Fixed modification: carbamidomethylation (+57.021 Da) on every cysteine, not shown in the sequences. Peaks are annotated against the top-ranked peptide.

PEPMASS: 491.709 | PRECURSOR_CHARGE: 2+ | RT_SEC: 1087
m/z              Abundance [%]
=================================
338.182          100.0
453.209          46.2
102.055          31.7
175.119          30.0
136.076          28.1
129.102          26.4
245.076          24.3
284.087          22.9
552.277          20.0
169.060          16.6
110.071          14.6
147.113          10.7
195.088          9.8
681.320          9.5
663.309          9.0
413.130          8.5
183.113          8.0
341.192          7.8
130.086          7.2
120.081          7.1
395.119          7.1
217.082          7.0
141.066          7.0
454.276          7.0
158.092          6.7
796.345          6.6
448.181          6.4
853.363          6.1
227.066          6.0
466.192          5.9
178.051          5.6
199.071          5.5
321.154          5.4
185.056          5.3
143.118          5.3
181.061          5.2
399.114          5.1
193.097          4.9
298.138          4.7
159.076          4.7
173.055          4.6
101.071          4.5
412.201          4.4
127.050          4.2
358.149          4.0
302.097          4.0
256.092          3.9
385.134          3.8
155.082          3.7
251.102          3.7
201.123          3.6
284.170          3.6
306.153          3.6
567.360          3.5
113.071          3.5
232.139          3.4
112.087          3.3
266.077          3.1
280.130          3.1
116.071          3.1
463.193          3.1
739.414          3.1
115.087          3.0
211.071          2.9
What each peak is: 102.055 = a1 | 112.087 = immonium R-NH3 | 136.076 = immonium Y | 158.092 = y1-NH3 | 159.076 = a2 | 169.060 = b2-H2O | 173.055 = int GD | 175.119 = y1 | 217.082 = int DE-CO | 227.066 = int DE-H2O | 245.076 = int DE | 284.087 = b3-H2O | 302.097 = b3 | 321.154 = y2-NH3 | 338.182 = y2 | 413.130 = b4-H2O | 453.209 = y3 | 552.277 = y4 | 663.309 = y5-H2O | 681.320 = y5 | 796.345 = y6 | 853.363 = y7
Shortlist:
1) EGDEVDYR 99%
PTMs: none
Elemental formula: C40H59N11O18
Monoisotopic mass: 981.4040 Da
Share of listed intensity explained: 62%
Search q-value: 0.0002
Neutral mass: 981.403 Da
Order not fixed by the main ion series: none

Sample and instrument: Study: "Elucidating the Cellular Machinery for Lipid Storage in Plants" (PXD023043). The sample material stems from Nicotiana benthamiana. The study searches for proteins that interact with lipid droplet biogenesis factors in plants. GFP-tagged Arabidopsis LDIP and SEIPIN1 (with or without co-expressed LEC2) or free GFP were transiently expressed in Nicotiana benthamiana leaves and captured on GFP-Trap beads, and co-purified proteins were identified by mass spectrometry. Leaf lysate GFP-Trap affinity capture, SDS elution, stacking-gel concentration, reduction/alkylation, in-gel trypsin digestion; nanoLC (EASY-nLC 1000, PepMap C18) MS/MS on Q Exactive. The sample: material: leaf GFP affinity capture eluate; extract: GFP-Trap pull-down, in-gel trypsin digest. The digesting enzyme was trypsin. Instrument: Q Exactive.